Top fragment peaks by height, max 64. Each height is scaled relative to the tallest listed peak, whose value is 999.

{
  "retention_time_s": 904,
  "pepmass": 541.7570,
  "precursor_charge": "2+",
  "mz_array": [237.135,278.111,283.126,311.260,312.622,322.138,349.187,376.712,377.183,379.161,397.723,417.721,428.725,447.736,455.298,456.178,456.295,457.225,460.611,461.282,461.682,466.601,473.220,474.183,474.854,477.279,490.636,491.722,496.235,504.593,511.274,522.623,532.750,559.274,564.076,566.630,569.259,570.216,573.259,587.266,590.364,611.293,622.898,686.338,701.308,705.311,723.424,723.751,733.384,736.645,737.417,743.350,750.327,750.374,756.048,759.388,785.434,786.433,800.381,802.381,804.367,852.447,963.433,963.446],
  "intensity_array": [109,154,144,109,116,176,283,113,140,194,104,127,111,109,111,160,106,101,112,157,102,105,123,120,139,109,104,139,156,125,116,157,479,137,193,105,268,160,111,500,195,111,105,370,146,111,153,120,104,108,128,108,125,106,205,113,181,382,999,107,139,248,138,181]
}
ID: DDDKIVGGYT
How sure: near certain
Other candidates: none in contention
Monoisotopic mass: 1081.4928 Da | Precursor mass error: +6.2 ppm | Explained intensity: 45% | Bonds covered: 8 of 9 | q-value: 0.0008
Ions assigned: y2 283.126 | y5 496.235 | y7 737.417 | y8 852.447 | b4 474.183 | b5 587.266 | b6 686.338 | b7 743.350 | b8 800.381 | b9 963.446 | y3-H2O 322.138 | y4-H2O 379.161 | y8-H2O²⁺ 417.721 | b4-H2O 456.178 | b5-H2O 569.259 | b9-H2O²⁺ 473.220 | a5 559.274 | precursor-H2O²⁺ 532.750 | int(GGY) 278.111 | int(VGGY) 377.183

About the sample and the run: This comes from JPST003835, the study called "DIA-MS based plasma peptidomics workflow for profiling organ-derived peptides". Species of origin: Mus musculus. The peptides under study were measured in the absence of a protease digestion step. Instrument | timsTOF HT.